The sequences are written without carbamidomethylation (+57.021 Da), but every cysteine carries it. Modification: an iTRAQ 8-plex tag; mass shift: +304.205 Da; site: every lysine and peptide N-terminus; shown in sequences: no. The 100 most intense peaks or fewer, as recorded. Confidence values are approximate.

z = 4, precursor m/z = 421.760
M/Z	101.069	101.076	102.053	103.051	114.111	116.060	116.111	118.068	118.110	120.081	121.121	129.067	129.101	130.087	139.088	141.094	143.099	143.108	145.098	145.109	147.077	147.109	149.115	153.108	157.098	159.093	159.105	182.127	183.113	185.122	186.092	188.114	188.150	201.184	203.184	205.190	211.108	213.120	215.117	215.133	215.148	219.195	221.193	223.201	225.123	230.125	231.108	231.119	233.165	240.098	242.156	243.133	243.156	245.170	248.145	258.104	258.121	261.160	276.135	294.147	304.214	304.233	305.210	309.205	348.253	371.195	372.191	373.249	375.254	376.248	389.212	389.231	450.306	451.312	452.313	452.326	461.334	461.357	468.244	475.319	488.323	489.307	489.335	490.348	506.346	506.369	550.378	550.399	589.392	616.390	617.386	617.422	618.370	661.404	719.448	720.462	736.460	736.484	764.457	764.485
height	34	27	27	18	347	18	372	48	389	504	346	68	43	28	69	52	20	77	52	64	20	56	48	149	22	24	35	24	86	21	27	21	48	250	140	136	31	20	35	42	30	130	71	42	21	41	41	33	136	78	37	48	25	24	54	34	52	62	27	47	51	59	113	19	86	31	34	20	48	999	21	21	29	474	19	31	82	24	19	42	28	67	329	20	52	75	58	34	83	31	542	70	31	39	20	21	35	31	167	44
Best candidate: ALQFLEQVK (0.99)
Intensity explained: 56% | Bond coverage: 6 of 8 | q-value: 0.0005 | Protein: Chaperonin containing TCP1 subunit 6A (CCT6A, A0ABI7XM07) | Location: 130-138 | Residues whose order the peaks leave open: L5-Q7
Matched peaks: 451.312 y_1 | 550.378 y_2 | 376.248 b_1 | 489.335 b_2 | 617.386 b_3 | 764.457 b_4 | 661.404 y_3-NH3 | 348.253 a_1 | 461.334 a_2 | 589.392 a_3 | 736.460 a_4 | 225.123 int. LE-H2O | 233.165 int. FL-CO | 240.098 int. EQ-H2O | 243.133 int. LE | 258.104 int. EQ | 261.160 int. FL | 276.135 int. QF | 389.212 int. LQF | 101.069 imm. Q | 102.053 imm. E | 305.210 cleaved tag | 114.111 tag reporter | 116.111 tag reporter | 118.110 tag reporter | 121.121 tag reporter | 452.313 y_1 13C

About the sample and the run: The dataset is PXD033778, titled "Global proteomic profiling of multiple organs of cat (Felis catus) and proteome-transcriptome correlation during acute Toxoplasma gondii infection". Species sampled: Felis catus. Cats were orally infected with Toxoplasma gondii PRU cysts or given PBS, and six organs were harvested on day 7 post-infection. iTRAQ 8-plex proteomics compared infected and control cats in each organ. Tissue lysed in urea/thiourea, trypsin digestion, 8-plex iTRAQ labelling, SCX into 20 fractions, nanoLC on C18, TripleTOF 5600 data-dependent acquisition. Sample details: time: 7 days post-infection. For digestion, trypsin was used. The experiment used TripleTOF 5600 as its mass spectrometer.